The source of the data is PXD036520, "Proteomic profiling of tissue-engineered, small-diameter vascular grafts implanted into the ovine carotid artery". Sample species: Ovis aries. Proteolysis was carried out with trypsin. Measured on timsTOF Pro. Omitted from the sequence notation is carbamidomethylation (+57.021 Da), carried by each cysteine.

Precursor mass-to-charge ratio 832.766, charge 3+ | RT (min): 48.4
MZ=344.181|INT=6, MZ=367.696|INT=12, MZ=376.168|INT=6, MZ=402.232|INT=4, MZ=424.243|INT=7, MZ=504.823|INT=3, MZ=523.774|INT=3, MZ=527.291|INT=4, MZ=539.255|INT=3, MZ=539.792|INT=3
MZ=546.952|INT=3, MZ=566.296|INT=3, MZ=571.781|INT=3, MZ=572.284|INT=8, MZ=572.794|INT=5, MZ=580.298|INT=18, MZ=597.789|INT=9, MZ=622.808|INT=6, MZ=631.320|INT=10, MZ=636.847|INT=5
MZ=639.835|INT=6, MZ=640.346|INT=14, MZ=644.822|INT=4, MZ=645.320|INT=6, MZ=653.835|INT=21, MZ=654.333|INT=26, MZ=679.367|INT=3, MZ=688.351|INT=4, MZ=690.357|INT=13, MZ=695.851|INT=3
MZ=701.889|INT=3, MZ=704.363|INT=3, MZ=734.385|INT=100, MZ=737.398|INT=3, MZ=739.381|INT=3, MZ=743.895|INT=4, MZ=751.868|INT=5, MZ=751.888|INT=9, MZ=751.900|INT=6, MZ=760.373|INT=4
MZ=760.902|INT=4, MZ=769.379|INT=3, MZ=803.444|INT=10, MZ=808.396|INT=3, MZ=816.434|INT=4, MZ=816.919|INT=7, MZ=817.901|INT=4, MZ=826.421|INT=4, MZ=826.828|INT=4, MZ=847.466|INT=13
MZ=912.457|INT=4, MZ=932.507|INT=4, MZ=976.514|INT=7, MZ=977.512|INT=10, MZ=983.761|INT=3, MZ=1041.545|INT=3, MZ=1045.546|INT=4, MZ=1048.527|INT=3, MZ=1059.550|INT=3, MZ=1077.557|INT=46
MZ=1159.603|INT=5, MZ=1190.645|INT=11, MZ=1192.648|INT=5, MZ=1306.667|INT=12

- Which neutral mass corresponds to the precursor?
  A neutral mass of 2495.276 Da follows from (m/z − 1.00728) × 3.

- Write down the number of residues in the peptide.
  Length: 20 residues.

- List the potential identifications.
  * IHYLYLQNNFITELPVESFR [99%]

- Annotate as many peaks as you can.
  int. ITE (344.181); y6++ (367.696); b6++ (402.232); y7++ (424.243); b4+ (527.291); b9-NH3++ (571.781); b9++ (580.298); b10-H2O++ (644.822); b10-NH3++ (645.320); b10++ (653.835); b10++ isotope (654.333); b5+ (690.357); y6+ (734.385); b12-H2O++ (751.888); b12++ (760.902); b6+ (803.444); b13-NH3++ (816.919); y7+ (847.466); y8+ (976.514); b8+ (1045.546); y9-H2O+ (1059.550); y9+ (1077.557); b9+ (1159.603); y10+ (1190.645); b10+ (1306.667)

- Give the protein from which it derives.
  LRRNT domain-containing protein (JEQ12_003477, A0A835ZZ17), residues 260 to 279 (shared; other genes: 1).

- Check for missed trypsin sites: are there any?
  No, none.

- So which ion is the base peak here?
  The annotation at m/z 734.385 is y6+, which stands for the last 6 residues (PVESFR), charge 1+.

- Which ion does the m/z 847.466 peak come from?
  For m/z 847.466, the assignment is y7+: the last 7 residues (LPVESFR), charge 1+.